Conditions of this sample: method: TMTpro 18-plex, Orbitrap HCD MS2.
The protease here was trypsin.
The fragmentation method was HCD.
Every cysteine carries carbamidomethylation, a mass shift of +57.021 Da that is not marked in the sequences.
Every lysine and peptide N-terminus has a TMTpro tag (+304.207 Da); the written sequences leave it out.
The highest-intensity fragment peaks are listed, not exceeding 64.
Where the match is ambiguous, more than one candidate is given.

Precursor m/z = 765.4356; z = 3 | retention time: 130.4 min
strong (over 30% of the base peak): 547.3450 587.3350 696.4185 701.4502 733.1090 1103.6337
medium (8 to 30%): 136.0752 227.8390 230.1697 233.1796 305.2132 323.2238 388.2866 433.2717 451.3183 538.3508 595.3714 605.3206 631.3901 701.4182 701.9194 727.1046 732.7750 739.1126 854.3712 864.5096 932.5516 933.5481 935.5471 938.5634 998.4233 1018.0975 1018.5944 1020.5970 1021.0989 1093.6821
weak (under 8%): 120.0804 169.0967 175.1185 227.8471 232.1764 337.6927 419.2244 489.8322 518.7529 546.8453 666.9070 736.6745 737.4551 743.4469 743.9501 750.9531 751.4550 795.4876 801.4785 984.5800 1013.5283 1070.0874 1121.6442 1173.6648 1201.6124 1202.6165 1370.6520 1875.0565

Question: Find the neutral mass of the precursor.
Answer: Using (m/z − 1.00728) × 3, the mass is 2293.285 Da.

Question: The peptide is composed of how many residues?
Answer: The peptide is 13 residues long.

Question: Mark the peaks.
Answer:
- y1+, 451.3183
- y2+, 538.3508
- y3+, 595.3714
- y4+, 696.4185
- y5+, 795.4876
- y9+, 1201.6124
- b1+, 433.2717
- b3++, 489.8322
- b4+, 1093.6821
- b4++, 547.3450
- b6++, 631.3901
- b7++, 666.9070
- y6-H3PO4+, 864.5096
- y7-H3PO4+, 935.5471
- y9-H3PO4+, 1103.6337
- b8-H3PO4++, 701.4182
- b9-H3PO4++, 750.9531
- b10-H3PO4++, 801.4785
- precursor-H3PO4+++, 732.7750
- whole tag, 305.2132
- b8-H3PO4++ iso1, 701.9194
- b9-H3PO4++ iso1, 751.4550
- y9+ iso1, 1202.6165

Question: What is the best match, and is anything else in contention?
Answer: QKLDPAAS(ph)VTGSK (secure)

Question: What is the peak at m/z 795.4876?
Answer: m/z 795.4876 corresponds to y5+, i.e. the last 5 residues (VTGSK), charge 1+.